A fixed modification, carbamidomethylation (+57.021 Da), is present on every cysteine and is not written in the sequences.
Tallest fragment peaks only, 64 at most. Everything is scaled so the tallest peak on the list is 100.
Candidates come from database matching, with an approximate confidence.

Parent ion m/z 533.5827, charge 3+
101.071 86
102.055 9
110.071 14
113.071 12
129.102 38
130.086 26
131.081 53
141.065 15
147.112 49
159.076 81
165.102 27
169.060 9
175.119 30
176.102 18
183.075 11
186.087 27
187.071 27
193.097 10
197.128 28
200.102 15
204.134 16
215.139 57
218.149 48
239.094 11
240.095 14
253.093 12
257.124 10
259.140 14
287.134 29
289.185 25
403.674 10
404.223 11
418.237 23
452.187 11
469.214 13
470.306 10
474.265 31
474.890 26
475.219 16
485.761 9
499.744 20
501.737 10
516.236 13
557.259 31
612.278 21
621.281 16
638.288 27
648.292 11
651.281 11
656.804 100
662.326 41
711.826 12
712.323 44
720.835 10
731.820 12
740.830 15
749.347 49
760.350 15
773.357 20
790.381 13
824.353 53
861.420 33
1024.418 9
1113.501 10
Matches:
#1 TGQAQDHAQGMGQAAK, very high, 99%
Modified residues: none
Theoretical neutral mass: 1597.7267 Da
Precursor neutral mass: 1597.726 Da
Annotated peaks:
mz,ion
656.804,y13++
101.071,imm Q
159.076,b2
131.081,a2
749.347,y15++
147.112,y1
218.149,y2
712.323,y14-NH3++
662.326,y7
129.102,y1-H2O
861.420,y9
557.259,y11++
474.265,y5
287.134,b3
186.087,internal GQ
130.086,y1-NH3
289.185,y3
612.278,y12-H2O++
773.357,y8-NH3
499.744,y10++
621.281,y12++
740.830,y15-NH3++
141.065,b2-H2O
200.102,internal QA
259.140,a3
110.071,imm H
790.381,y8
711.826,y14-H2O++
253.093,internal DH
452.187,internal AQDH
648.292,y13-NH3++
720.835,y14++
1113.501,y11
257.124,internal GQA

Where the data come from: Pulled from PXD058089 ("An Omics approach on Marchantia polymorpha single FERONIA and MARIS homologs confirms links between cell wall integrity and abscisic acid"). Species sampled: Marchantia polymorpha. Digestion was done with trypsin. Which instrument and fragmentation? Q Exactive Plus and HCD.